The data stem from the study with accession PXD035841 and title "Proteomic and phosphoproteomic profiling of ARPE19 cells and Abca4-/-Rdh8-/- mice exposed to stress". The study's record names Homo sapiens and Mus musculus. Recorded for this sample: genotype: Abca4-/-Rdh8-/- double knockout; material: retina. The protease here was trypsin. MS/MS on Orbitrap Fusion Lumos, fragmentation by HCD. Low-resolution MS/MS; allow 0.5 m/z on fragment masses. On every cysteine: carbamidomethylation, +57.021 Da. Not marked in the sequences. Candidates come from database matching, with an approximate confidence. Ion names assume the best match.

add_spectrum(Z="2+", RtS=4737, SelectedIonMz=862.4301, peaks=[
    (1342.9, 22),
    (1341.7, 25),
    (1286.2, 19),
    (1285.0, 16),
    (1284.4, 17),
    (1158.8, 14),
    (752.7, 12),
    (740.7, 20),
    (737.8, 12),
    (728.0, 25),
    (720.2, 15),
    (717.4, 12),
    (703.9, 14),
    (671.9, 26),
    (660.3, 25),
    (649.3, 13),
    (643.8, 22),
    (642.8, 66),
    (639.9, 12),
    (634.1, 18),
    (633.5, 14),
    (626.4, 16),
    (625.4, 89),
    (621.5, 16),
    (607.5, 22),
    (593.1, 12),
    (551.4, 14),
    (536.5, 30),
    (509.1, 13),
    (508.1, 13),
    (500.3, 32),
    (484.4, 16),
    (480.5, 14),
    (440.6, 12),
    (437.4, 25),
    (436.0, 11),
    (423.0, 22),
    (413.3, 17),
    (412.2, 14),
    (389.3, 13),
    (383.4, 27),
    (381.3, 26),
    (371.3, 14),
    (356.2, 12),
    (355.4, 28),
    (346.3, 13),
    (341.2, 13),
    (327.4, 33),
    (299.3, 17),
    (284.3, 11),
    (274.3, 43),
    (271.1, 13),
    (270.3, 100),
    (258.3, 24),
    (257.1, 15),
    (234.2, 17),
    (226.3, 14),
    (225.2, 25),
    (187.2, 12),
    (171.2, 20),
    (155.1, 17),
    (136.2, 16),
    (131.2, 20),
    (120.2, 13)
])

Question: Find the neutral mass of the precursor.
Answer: Multiplying (m/z − 1.00728) by 2 gives a neutral mass of 1722.846 Da.

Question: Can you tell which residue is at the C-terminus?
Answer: K (lysine).

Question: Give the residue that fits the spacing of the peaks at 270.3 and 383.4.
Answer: The match is leucine or isoleucine (L/I): gap 113.1, residue mass 113.1.

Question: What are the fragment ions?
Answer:
y2 +SK: 234.2
y3 +F: 381.3
y5 +PF: 625.4
y10^2: 642.8
y11 +G: 1341.7
y12^2 +I: 728.0
b2 +IG: 171.2
b3 +V: 270.3
b4 +I: 383.4
a4: 355.4
F immonium: 120.2
y5+i: 626.4
y11+i: 1342.9

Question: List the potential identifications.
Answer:
#1 IGVIGPWTCDPFFSK (confident, 99%)